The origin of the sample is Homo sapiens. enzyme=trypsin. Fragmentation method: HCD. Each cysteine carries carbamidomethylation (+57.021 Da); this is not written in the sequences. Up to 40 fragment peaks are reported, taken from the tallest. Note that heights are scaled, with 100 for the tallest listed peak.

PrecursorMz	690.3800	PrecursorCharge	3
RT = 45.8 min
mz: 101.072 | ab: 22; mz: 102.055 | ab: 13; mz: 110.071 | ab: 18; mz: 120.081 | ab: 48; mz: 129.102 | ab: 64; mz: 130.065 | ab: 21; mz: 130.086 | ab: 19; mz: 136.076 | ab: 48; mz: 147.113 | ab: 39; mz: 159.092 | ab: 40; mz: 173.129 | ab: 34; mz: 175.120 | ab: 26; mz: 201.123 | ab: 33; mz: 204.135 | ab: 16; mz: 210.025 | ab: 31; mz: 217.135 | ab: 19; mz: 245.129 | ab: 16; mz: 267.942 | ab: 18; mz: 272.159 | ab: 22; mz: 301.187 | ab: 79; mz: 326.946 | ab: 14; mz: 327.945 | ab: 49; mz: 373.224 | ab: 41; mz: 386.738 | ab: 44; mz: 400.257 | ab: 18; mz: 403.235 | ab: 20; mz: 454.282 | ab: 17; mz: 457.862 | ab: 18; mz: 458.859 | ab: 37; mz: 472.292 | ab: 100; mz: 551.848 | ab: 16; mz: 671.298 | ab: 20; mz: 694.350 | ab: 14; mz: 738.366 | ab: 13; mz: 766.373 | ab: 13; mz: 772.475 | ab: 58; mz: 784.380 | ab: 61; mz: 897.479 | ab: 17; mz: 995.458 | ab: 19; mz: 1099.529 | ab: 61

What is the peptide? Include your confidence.
1. (+42.01)-KAQDEGLLSDVVPFKVPGK [99%]

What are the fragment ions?
m/z 147.11: y1
m/z 204.14: y2
m/z 301.19: y3
m/z 400.26: y4
m/z 772.48: y7
m/z 386.74: y7²⁺
m/z 671.30: b6
m/z 784.38: b7
m/z 897.48: b8
m/z 1099.53: b10
m/z 129.10: y1-H2O
m/z 130.09: y1-NH3
m/z 766.37: b7-H2O
m/z 373.22: internal PFK
m/z 472.29: internal VPFK
m/z 101.07: immonium Q
m/z 102.06: immonium E
m/z 120.08: immonium F